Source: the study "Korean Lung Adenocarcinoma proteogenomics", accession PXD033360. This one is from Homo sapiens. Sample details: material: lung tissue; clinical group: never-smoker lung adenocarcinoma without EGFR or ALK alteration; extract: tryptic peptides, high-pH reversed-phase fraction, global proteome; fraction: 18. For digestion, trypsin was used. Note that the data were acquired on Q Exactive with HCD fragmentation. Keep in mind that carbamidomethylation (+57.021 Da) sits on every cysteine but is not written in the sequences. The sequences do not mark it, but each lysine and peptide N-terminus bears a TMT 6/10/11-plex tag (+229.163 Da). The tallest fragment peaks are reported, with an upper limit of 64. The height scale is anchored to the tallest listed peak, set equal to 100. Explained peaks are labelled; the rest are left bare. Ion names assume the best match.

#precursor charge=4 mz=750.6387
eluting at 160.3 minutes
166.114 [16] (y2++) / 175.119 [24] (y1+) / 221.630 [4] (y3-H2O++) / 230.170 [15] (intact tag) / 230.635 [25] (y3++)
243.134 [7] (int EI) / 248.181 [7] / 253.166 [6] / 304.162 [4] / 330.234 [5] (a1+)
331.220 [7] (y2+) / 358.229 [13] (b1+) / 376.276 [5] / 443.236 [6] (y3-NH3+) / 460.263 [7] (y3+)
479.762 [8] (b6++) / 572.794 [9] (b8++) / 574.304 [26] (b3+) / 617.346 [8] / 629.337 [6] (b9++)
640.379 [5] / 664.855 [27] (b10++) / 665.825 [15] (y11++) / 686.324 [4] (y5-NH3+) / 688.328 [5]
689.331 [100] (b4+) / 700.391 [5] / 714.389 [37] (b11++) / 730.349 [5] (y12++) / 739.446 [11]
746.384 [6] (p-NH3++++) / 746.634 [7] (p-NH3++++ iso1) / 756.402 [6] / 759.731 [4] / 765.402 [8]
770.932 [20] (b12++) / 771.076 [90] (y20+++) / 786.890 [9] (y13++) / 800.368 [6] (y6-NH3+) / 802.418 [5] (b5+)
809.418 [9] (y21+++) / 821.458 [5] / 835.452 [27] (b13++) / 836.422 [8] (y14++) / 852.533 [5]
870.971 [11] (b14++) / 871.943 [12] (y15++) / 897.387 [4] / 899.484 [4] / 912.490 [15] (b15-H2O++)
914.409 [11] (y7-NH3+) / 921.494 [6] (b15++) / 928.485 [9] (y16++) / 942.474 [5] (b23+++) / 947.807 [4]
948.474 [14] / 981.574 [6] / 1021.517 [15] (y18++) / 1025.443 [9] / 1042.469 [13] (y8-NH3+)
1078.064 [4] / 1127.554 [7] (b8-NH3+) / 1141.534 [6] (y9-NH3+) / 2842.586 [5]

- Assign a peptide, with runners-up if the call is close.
  1. QTDDLRGEIAVLEATVQNNQDERR: confident, 99%

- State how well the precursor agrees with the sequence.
  Calc. m/z 750.6390, error -0.5 ppm.

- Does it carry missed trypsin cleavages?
  2 missed: after R6 and R23.

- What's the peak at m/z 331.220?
  m/z 331.220, ion y2+, the last 2 residues (RR), charge 1+.

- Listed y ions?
  y1, y2, y3, y11, y12, y13, y14, y15, y16, y18, y20 and y21.